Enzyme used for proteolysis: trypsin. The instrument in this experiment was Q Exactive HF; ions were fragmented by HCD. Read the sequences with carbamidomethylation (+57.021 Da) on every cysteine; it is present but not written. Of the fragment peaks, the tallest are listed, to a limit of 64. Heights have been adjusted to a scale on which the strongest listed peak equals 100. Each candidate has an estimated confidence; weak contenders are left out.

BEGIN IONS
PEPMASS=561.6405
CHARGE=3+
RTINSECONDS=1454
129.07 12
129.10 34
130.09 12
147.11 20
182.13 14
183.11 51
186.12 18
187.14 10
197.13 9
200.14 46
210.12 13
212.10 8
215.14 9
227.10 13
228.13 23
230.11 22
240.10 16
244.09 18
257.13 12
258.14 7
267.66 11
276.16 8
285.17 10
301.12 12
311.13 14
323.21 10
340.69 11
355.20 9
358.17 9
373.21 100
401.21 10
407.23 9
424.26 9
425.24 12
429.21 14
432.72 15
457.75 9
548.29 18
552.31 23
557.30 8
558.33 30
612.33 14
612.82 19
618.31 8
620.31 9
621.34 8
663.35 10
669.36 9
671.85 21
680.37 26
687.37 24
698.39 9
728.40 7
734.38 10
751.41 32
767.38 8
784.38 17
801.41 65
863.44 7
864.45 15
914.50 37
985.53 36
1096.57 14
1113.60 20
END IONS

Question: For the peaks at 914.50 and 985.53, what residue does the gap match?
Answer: Between the peaks lies a gap of 71.03, matching alanine (A), for which the residue mass is 71.04.

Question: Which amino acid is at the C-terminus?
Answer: The residue is lysine (K).

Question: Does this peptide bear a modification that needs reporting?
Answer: No, nothing to report.

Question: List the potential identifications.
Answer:
1. QVLTQQALNEGKPEK (0.99)

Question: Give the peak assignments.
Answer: 129.10 -> y1-H2O | 130.09 -> y1-NH3 | 147.11 -> y1 | 186.12 -> internal GK | 187.14 -> internal LT-CO | 197.13 -> internal LT-H2O | 200.14 -> a2 | 210.12 -> b2-H2O | 212.10 -> internal TQ-H2O | 215.14 -> internal LT | 227.10 -> internal PE | 228.13 -> b2 | 230.11 -> internal TQ | 244.09 -> internal NE | 257.13 -> internal QQ | 258.14 -> y2-H2O | 276.16 -> y2 | 301.12 -> internal NEG | 323.21 -> b3-H2O | 355.20 -> y3-H2O | 358.17 -> internal TQQ | 373.21 -> y3 | 401.21 -> y7++ | 424.26 -> b4-H2O | 425.24 -> b4-NH3 | 429.21 -> internal TQQA | 457.75 -> y8++ | 548.29 -> y10-H2O++ | 552.31 -> b5-H2O | 557.30 -> y10++ | 558.33 -> y5 | 612.33 -> y11-H2O++ | 612.82 -> y11-NH3++ | 621.34 -> y11++ | 663.35 -> y12-NH3++ | 669.36 -> y6-H2O | 671.85 -> y12++ | 680.37 -> b6-H2O | 687.37 -> y6 | 698.39 -> b6 | 728.40 -> y13++ | 751.41 -> b7-H2O | 784.38 -> y7-NH3 | 801.41 -> y7 | 914.50 -> y8 | 985.53 -> y9 | 1096.57 -> y10-NH3 | 1113.60 -> y10

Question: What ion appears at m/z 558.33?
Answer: The peak at m/z 558.33 is assigned to y5, which represents the last 5 residues (GKPEK), charge 1+.

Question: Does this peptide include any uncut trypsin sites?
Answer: No.

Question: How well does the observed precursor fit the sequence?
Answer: The error is -0.1 ppm relative to the theoretical m/z of 561.6406.